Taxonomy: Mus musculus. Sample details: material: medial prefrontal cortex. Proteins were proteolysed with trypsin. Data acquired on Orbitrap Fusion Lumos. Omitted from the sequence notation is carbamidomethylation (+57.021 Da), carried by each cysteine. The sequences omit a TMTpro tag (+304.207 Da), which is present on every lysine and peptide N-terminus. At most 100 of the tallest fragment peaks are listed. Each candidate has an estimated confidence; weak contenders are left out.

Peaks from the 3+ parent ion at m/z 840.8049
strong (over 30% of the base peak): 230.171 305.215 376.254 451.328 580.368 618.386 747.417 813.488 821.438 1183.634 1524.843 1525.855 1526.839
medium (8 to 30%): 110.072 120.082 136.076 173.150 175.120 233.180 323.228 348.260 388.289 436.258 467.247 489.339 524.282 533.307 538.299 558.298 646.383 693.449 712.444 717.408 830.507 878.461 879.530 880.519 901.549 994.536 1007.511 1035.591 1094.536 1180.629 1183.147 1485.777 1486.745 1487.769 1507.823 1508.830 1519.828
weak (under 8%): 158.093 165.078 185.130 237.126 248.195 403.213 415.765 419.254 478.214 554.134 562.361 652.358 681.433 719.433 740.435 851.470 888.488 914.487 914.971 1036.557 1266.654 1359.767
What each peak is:
- whole tag, 305.215
- a1, 348.260
- b1, 376.254
- y1, 451.328
- b2, 489.339
- y2-H2O, 562.361
- y2, 580.368
- b3, 618.386
- y3, 693.449
- a4, 719.433
- b4, 747.417
- b9^2+, 821.438
- b5, 878.461
- y4, 879.530
- b10^2+, 914.487
- y5, 994.536
- b6, 1007.511
- b7, 1094.536
- b8-H2O, 1508.830
- b8, 1526.839
Potential peptides:
1. ALEEMESKDWLEK (near certain, 99%)
Modifications: only the fixed ones
Elemental formula: C94[13C]21H185N19[15N]6O34S
Precursor error: +6.6 ppm
Explained intensity: 39%
Backbone bonds with an ion: 12 of 12
Measured neutral mass: 2519.393 Da
Residues whose order the peaks leave open: none
Probable second peptide in the scan: NNIALALEVTYR, charge 2, m/z 840.99; its peaks: y1 175.120, b2 533.307, y4 538.299, b3 646.383, b5 830.507, y7 851.470, b6 901.549, y9 1035.591